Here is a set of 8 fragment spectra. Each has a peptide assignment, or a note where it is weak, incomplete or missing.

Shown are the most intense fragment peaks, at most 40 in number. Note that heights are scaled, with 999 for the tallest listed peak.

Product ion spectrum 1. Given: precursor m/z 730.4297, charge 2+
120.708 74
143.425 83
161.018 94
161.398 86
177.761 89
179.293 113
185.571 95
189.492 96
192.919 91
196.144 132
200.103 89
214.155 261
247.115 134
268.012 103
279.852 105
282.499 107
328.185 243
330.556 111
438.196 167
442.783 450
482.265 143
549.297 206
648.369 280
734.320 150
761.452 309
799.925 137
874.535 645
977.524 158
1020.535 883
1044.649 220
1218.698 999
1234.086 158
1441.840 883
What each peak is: 549.30: y_5+ | 648.37: y_6+ | 761.45: y_7+ | 874.54: y_8+ | 1044.65: y_10+ | 1218.70: y_12+ | 214.16: a_2+
Best hit: QLSSGLLLVTGPFK
Match probability: 90%
Competing matches: nothing close

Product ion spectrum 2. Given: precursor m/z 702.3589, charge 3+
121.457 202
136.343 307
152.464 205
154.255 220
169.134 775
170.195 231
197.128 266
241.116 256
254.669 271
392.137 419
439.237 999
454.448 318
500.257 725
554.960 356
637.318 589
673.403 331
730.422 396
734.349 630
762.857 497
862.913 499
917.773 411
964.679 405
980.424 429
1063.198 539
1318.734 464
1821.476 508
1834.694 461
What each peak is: 500.26: y_5+ | 637.32: y_6+ | 762.86: y_15++ | 862.91: y_17++
Best hit: LAPVSLDSIGIAESDHPGNGR
Match probability: 60%
Competing matches: other - 40%

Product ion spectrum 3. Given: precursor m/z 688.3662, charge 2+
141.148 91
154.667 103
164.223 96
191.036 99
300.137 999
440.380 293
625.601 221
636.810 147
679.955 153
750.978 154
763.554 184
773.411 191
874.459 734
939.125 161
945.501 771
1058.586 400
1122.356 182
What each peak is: 773.41: y_7+ | 874.46: y_8+ | 945.50: y_9+ | 1058.59: y_10+ | 300.14: b_3-H2O+
Best hit: MSVLATLNLDGNK
Match probability: 90%
Competing matches: nothing close

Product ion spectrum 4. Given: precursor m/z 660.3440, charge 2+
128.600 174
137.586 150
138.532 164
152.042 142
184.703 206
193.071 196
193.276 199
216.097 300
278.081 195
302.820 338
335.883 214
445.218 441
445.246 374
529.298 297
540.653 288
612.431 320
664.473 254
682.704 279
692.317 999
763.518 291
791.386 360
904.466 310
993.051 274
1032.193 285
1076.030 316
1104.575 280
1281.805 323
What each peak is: 692.32: y_8+ | 791.39: y_9+ | 904.47: y_10+ | 1104.58: y_12+ | 216.10: b_2+ | 529.30: b_5+
Best hit: SQSILVSGESGAGK
Match probability: 90%
Competing matches: nothing close

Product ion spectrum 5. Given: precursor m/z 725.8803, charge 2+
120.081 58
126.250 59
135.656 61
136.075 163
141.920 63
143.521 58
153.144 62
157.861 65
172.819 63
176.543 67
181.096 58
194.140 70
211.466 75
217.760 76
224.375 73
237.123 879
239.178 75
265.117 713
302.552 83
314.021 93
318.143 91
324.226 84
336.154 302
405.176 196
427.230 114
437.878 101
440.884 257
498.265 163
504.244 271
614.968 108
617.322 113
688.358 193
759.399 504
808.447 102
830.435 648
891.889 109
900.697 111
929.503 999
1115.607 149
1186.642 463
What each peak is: 617.32: y_7+ | 688.36: y_8+ | 759.40: y_9+ | 830.44: y_10+ | 929.50: y_11+ | 1115.61: y_13+ | 1186.64: y_14+ | 265.12: b_2+ | 336.15: b_3+ | 318.14: b_3-H2O+ | 405.18: b_4-H2O+ | 504.24: b_5-H2O+ | 237.12: a_2+ | 136.08: imm(Y)
Best hit: TYASVVAAAAAAAADK
Match probability: 90%
Competing matches: nothing close

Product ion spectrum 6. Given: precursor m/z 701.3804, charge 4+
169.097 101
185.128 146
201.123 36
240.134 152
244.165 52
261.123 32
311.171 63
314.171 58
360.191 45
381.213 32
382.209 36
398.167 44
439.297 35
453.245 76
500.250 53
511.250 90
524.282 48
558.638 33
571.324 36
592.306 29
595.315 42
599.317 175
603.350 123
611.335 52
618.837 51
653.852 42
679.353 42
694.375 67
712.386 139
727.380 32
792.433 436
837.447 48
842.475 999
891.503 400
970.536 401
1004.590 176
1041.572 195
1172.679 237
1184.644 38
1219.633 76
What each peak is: 244.17: y_2+ | 603.35: y_5+ | 842.48: y_8+ | 970.54: y_10+ | 1041.57: y_11+ | 185.13: b_2+ | 314.17: b_3+ | 611.34: b_6+ | 712.39: b_7+ | 694.38: b_7-H2O+ | 169.10: internal AP | 201.12: internal TV | 240.13: internal APA | 261.12: internal PY | 311.17: internal APAA | 360.19: internal PYV | 382.21: internal PAAAA | 453.25: internal PAAAAA | 500.25: internal PAAPY | 599.32: internal PAAPYV
Best hit: LAEPTVTPVGTTAPAAAAAAAGAPAAPYVPK
Match probability: 90%
Competing matches: nothing close

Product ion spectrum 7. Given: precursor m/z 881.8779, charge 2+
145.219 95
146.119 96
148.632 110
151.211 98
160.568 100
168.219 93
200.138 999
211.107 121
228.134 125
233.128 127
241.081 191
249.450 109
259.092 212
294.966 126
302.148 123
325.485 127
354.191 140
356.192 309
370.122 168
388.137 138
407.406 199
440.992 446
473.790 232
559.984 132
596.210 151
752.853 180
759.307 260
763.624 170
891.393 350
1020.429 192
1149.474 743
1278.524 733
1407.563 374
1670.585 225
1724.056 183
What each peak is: 891.39: y_7+ | 1020.43: y_8+ | 1149.47: y_9+ | 1278.52: y_10+ | 1407.56: y_11+ | 228.13: b_2+ | 356.19: b_3+ | 759.31: y_12-H2O++ | 211.11: b_2-NH3+ | 200.14: a_2+ | 241.08: internal EE-H2O | 259.09: internal EE | 370.12: internal EEE-H2O | 388.14: internal EEE
Best hit: NLQEEEEEEEEEVK
Match probability: 90%
Competing matches: nothing close

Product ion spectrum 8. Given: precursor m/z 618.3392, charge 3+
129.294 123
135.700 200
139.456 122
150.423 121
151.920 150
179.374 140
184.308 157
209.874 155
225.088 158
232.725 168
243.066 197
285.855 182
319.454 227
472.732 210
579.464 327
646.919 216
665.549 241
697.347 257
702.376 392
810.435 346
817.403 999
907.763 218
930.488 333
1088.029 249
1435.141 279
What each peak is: 702.38: y_6+ | 817.40: y_7+ | 930.49: y_8+ | 697.35: b_6+ | 810.44: b_7+
Best hit: DLKPENLLLDAQENLK
Match probability: 90%
Competing matches: nothing close

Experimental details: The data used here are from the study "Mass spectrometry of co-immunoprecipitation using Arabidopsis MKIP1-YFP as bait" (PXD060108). Sample from Arabidopsis thaliana. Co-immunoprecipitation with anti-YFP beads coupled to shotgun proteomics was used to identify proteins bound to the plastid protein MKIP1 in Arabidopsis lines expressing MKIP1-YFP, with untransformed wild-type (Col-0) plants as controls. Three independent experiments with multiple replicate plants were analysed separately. Cleaved with trypsin. Acquired on Q Exactive. Note that fragments of known charge are reported as if singly charged.